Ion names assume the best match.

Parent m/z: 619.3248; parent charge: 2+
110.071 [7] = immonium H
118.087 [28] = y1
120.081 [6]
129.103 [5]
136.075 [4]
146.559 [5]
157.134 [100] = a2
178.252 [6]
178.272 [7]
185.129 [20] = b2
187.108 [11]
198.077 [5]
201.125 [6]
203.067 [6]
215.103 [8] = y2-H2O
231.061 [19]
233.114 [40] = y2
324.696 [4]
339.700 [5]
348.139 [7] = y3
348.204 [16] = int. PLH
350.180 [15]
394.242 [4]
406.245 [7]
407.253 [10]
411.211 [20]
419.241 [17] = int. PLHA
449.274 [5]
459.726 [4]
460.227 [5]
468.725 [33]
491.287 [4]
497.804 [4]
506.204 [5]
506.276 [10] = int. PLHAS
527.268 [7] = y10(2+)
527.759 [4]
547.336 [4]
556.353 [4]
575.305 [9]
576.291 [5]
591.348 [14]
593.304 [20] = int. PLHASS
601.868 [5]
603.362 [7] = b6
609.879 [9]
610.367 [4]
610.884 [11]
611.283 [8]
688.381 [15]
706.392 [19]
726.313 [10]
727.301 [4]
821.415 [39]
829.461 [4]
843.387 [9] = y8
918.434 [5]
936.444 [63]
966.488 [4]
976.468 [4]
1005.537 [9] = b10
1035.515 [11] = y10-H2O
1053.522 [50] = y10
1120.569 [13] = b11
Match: AIPLHASSLDDV
Assignment confidence: very strong
Alternatives: none in contention
Modifications: none | Elemental formula: C54H88N14O19 | Mass error: +0.0 ppm | Bonds covered: 6 of 11 | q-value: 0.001 | Source protein: Nucleoprotein TPR (TPR, P12270) | Observed mass: 1236.635 Da | Order not fixed by the main ion series: A1-I2, P3-L4, H5-A6, S7-L9

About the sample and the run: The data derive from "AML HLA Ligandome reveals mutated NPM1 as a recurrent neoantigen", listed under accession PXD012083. Organism of origin: Homo sapiens. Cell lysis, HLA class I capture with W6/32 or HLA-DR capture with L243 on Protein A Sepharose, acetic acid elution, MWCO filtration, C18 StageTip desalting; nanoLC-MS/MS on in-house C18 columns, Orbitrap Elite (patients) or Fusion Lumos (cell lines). Conditions of this sample: clinical group: acute myeloid leukemia; extract: HLA-bound peptides (immunoprecipitation). Protease digestion: not performed. These are HCD spectra.